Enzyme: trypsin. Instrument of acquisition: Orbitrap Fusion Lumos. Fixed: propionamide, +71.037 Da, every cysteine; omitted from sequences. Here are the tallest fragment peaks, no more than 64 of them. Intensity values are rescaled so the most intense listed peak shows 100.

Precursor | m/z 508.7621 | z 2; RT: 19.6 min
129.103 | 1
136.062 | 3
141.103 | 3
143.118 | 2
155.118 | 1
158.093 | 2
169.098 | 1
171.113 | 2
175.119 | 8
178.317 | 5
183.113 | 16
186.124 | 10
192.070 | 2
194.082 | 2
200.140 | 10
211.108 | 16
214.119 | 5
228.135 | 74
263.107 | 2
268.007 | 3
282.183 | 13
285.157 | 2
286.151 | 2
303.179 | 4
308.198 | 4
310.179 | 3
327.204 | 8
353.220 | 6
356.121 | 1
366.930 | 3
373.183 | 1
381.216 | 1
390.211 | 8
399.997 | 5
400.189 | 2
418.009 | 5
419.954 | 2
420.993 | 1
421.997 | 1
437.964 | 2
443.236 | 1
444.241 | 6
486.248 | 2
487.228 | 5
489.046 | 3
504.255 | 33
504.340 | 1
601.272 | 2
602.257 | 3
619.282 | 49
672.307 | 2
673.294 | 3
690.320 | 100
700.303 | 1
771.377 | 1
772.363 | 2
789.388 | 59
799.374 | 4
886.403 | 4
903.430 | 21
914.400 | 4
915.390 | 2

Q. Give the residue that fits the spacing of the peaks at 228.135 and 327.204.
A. The spacing of 99.069 matches valine (V), whose residue mass is 99.068.

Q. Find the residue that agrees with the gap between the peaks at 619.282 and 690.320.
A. Difference 71.038, in line with alanine (A) (residue mass 71.037).

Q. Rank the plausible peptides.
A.
* LNVADNSGAR (prob. 99%)

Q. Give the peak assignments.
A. [(175.119, "y1 +R"), (303.179, "y3 +GA"), (390.211, "y4 +S"), (504.255, "y5 +N"), (619.282, "y6 +D"), (690.320, "y7 +A"), (789.388, "y8 +V"), (903.430, "y9 +N"), (228.135, "b2 +LN"), (327.204, "b3 +V"), (158.093, "y1-NH3"), (286.151, "y3-NH3"), (373.183, "y4-NH3"), (486.248, "y5-H2O"), (487.228, "y5-NH3"), (601.272, "y6-H2O"), (602.257, "y6-NH3"), (672.307, "y7-H2O"), (673.294, "y7-NH3"), (772.363, "y8-NH3"), (886.403, "y9-NH3"), (211.108, "b2-NH3"), (310.179, "b3-NH3"), (381.216, "b4-NH3"), (200.140, "a2"), (143.118, "VA-CO internal"), (171.113, "VA internal"), (186.124, "NV-CO internal"), (214.119, "NV internal"), (285.157, "NVA internal")]

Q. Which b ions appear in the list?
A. b2 and b3.

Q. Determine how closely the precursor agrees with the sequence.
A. The expected m/z is 508.7596, making the error +4.9 ppm.

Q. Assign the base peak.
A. It is y7 at m/z 690.320: the last 7 residues (ADNSGAR), charge 1+.

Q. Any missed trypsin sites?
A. None present.